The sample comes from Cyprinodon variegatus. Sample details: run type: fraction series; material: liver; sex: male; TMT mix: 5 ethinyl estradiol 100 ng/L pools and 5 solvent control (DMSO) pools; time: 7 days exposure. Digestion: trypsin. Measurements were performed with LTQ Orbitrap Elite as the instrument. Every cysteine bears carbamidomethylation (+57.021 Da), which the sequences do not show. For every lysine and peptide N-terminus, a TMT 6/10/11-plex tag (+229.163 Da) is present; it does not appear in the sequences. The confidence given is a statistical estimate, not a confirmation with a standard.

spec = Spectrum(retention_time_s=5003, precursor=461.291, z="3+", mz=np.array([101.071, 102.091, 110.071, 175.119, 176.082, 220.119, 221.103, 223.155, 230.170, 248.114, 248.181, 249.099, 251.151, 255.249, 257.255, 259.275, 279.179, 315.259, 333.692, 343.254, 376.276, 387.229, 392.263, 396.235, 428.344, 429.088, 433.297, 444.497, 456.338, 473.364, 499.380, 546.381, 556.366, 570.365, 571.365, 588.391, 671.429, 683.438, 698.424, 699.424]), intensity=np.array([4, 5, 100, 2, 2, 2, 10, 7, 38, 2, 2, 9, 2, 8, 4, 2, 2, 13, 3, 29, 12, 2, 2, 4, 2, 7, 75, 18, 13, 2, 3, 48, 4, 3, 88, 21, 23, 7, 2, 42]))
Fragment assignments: 376.276 y1 +K | 433.297 y2 +G | 546.381 y3 +L | 683.438 y4 +H | 343.254 b1 +L | 456.338 b2 +I | 571.365 b3 +D | 699.424 b4 +Q | 315.259 a1 | 428.344 a2 | 671.429 a4 | 223.155 int(HL-CO) | 251.151 int(HL) | 101.071 Imm-Q | 110.071 Imm-H | 230.170 cleaved tag
Proposed sequence: LIDQHLGK - 99%
Modified residues: only the fixed ones | Explained intensity: 80% | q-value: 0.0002 | Observed mass: 1380.851 Da | Order taken from the database: none